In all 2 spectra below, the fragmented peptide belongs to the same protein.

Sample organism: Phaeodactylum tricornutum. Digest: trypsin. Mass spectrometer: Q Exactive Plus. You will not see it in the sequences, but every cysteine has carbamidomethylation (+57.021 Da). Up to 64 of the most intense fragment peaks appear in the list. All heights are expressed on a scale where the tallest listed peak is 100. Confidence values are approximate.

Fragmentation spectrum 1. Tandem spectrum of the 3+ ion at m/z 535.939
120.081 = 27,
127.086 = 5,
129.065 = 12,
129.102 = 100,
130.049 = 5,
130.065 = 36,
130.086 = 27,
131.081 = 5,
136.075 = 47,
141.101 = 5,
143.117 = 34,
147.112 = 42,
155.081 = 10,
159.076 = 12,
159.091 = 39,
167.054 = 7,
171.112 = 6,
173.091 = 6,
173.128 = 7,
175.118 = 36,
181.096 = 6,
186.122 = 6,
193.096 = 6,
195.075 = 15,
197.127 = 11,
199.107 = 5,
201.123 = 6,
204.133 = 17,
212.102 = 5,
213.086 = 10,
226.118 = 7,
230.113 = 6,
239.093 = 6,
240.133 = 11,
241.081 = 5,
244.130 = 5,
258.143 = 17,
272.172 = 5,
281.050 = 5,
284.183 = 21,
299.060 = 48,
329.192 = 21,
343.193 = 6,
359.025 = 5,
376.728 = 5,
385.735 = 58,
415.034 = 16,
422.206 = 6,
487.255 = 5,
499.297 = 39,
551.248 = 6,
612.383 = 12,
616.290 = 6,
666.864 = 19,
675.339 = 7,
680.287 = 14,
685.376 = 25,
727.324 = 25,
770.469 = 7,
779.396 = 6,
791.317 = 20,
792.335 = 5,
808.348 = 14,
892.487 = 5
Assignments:
- 147.112: y1
- 422.206: y3
- 551.248: y4
- 680.287: y5
- 808.348: y6
- 499.297: b4
- 685.376: b5
- 343.193: b5^2+
- 129.102: y1-18
- 130.086: y1-17
- 258.143: y2-17
- 616.290: y5-64
- 791.317: y6-17
- 159.091: imm W
Likeliest peptide: RKVDWLQEEM[Oxidation]QK
Estimated confidence: 99%

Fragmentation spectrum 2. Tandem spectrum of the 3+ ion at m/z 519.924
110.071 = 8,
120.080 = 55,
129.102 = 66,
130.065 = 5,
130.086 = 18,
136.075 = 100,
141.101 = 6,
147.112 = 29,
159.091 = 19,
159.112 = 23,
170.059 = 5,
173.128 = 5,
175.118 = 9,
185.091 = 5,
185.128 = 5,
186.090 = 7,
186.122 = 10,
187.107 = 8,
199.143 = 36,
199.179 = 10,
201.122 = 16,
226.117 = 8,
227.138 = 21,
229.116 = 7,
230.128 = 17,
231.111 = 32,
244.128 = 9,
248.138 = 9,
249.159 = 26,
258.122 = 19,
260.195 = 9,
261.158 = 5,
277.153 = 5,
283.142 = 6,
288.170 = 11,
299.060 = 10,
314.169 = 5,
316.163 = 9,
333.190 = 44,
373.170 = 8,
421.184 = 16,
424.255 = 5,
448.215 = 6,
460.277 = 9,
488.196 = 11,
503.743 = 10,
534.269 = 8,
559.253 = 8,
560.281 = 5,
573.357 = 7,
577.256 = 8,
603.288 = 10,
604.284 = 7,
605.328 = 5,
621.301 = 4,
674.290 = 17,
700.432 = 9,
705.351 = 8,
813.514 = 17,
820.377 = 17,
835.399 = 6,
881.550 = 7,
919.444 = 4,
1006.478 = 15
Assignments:
- 147.112: y1
- 333.190: y2
- 448.215: y3
- 577.256: y4
- 705.351: y5
- 820.377: y6
- 919.444: y7
- 1006.478: y8
- 503.743: y8^2+
- 560.281: y9^2+
- 129.102: y1-18
- 130.086: y1-17
- 316.163: y2-17
- 258.122: b2-18
- 421.184: b3-18
- 534.269: b4-18
- 621.301: b5-18
- 835.399: b7-18
- 604.284: b10-18^2+
- 248.138: a2
- 159.112: int(SV-28)
- 173.128: int(IS-28)
- 187.107: int(SV)
- 201.122: int(IS)
- 244.128: int(DK)
- 249.159: int(YI-28)
- 277.153: int(YI)
- 373.170: int(DKE)
- 488.196: int(DKED)
- 120.080: imm F
- 136.075: imm Y
- 159.091: imm W
Likeliest peptide: QFYISVDKEDWK
Estimated confidence: 99%

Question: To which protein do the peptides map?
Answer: RNA helicase (PTTT1_LOCUS44432, A0A8J9X627).

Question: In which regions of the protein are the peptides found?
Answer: QFYISVDKEDWK (167-178), RKVDWLQEEMQK (202-213).

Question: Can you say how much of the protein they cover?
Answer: The covered part amounts to 24 of 325 residues (7%).